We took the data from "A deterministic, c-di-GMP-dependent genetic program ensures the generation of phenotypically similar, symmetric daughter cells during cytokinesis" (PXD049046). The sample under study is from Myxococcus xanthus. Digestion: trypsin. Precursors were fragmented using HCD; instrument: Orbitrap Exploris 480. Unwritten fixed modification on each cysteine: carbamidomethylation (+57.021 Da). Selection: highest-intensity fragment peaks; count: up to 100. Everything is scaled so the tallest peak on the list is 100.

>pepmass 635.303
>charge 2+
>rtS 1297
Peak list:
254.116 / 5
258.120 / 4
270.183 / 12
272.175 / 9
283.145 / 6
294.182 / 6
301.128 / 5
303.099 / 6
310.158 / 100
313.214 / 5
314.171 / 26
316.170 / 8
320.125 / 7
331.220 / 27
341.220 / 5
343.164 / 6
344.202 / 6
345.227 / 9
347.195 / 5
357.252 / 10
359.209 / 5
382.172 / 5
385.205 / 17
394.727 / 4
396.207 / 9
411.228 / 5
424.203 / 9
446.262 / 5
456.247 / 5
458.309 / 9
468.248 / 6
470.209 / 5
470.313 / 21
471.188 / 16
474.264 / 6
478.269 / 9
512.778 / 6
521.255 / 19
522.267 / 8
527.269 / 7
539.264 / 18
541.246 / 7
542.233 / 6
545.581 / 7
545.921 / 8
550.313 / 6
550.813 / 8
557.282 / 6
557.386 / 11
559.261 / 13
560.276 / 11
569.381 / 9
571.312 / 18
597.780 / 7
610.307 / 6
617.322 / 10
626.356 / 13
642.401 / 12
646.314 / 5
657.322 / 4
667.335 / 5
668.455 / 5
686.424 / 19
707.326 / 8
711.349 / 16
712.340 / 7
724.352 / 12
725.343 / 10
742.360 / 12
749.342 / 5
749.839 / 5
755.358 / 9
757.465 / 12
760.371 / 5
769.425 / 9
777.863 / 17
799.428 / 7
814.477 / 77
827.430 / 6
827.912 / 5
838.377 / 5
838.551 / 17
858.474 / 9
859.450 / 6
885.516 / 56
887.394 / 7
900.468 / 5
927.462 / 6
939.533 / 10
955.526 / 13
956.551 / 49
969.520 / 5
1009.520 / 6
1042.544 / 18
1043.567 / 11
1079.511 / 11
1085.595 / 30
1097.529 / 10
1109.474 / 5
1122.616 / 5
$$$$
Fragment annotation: 470.209 b4-H2O+, 471.188 b4-NH3+, 527.269 y3+, 541.246 b5-H2O+, 542.233 b5-NH3+, 559.261 b5+, 597.780 b9++, 711.349 y5+, 725.343 b7-H2O+, 1079.511 b8-H2O+, 1097.529 b8+
Ranking:
* QIMDAPSK[+226.0776]PG, 0.40
* another sequence or form, 0.60
Neutral mass: 1268.591 Da